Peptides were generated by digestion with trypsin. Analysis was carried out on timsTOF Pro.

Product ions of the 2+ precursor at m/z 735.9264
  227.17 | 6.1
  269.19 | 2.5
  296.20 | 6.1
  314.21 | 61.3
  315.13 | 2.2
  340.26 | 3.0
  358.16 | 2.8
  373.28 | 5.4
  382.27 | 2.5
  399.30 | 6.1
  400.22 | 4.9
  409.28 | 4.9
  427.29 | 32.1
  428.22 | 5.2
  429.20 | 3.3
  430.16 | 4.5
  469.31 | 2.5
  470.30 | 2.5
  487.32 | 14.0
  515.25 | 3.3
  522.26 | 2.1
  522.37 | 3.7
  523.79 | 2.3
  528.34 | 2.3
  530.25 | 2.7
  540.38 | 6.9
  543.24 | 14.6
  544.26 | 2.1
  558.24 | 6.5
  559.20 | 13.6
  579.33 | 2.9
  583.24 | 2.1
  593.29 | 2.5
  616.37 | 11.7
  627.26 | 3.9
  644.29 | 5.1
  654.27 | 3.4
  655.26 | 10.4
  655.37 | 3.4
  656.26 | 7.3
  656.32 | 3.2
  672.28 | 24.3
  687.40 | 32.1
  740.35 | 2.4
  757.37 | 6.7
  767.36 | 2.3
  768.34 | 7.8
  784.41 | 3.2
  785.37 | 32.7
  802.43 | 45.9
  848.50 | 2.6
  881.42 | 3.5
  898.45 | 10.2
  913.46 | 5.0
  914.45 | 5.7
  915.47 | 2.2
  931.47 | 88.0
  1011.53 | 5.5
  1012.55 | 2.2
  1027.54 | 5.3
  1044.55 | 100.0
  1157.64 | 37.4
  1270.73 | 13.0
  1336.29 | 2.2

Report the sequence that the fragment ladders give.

The neutral mass is 1469.838 Da for the 2+ precursor at m/z 735.9264.

y series, read from the C-terminus, beginning at water plus a proton (19.018):
y 373.28: +354.26 = an unresolved gap
y 487.32: +114.04 = N
y 616.37: +129.05 = E
y 687.40: +71.03 = A
y 802.43: +115.03 = D
y 931.47: +129.04 = E
y 1044.55: +113.08 = L/I
y 1157.64: +113.09 = L/I
y 1270.73: +113.09 = L/I
MH+ - last y ion: 200.12 = a gap that may be L/I + S, or T + V (this step gives no order)

Stepping through the b ions from the N-terminus, beginning from a proton (1.007):
b 314.21: +313.20 = an unresolved gap
b 427.29: +113.08 = L/I
b 540.38: +113.09 = L/I

Putting the steps together: [gap 200.12]LLLEDAEN[gap 354.26]. This is not a full sequence. Each L may be isoleucine.

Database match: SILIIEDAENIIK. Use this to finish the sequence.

SI accounts for the 200.12 gap (calc. 200.116).
IIK accounts for the 354.26 gap (calc. 354.263).
Total: 1469.834 Da calculated, 1469.838 Da from the precursor.

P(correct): 99%
Marked peaks: 227.17 int(IL), 296.20 b3-18, 314.21 b3, 315.13 int(AEN), 340.26 int(ILI), 358.16 int(IED), 373.28 y3, 399.30 a4, 409.28 b4-18, 427.29 b4, 428.22 int(AENI), 429.20 int(IEDA), 430.16 int(DAEN), 470.30 y4-17, 487.32 y4, 522.37 b5-18, 540.38 b5, 579.33 y10^2+, 616.37 y5, 687.40 y6, 784.41 y7-18, 802.43 y7, 913.46 y8-18, 914.45 y8-17, 931.47 y8, 1027.54 y9-17, 1044.55 y9, 1157.64 y10, 1270.73 y11